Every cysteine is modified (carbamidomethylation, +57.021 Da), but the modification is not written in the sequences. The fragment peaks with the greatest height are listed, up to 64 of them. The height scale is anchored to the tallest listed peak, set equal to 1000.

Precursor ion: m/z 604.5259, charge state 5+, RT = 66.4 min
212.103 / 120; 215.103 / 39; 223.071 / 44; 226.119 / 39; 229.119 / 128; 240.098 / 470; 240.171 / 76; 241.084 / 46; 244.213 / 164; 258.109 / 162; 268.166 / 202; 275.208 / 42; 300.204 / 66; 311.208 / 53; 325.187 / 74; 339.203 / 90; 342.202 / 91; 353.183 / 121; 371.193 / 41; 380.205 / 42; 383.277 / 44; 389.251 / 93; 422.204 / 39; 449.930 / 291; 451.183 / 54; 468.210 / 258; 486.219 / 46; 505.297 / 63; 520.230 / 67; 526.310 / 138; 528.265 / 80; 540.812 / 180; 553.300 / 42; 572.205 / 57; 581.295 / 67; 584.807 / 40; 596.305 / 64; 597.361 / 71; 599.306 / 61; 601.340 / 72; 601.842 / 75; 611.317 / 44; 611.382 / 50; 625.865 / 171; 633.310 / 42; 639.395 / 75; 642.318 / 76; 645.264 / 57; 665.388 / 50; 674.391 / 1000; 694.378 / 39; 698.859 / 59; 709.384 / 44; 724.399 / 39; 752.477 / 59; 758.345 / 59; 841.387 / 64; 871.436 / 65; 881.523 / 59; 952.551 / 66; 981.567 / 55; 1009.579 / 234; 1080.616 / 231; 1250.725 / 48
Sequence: EQLDIILRPDEM[Oxidation]TTPGIAGAELLHNKK - secure, 99%
Formula: C131H220N36O43S
Theoretical neutral mass: 3017.5856 Da
Precursor mass error: +2.5 ppm
Matched intensity: 71%
Backbone bonds with an ion: 16 of 26
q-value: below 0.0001
Precursor neutral mass: 3017.593 Da
Fragment matches: 674.391 y13 2+; 240.098 b2-H2O; 449.930 y13 3+; 468.210 b4-H2O; 1009.579 y9; 1080.616 y10; 268.166 internal PGI; 540.812 y10 2+; 625.865 y12 2+; 258.109 b2; 526.310 y4; 229.119 internal LD; 353.183 b3-H2O; 389.251 y3; 342.202 internal LDI; 339.203 internal PGIA; 639.395 y5; 581.295 b5-H2O; 952.551 y8; 505.297 y9 2+; 599.306 b5; 752.477 y6; 881.523 y7; 981.567 b8; 665.388 y13-H2O 2+; 1250.725 y12; 486.219 b4; 241.084 b2-NH3; 383.277 internal ILR; 380.205 internal HNK; 275.208 y2; 371.193 b3; 694.378 b6-H2O

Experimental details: The sample derives from Entamoeba histolytica HM-1:IMSS. Conditions of this sample: strain: HM-1:IMSS; material: trophozoites; genotype: HA-EhRacM overexpression; treatment: DSP crosslinking; medium: BIS medium; extract: anti-HA co-immunoprecipitation eluate. The enzyme used for digestion was trypsin. Instrument of acquisition: Orbitrap Fusion Lumos.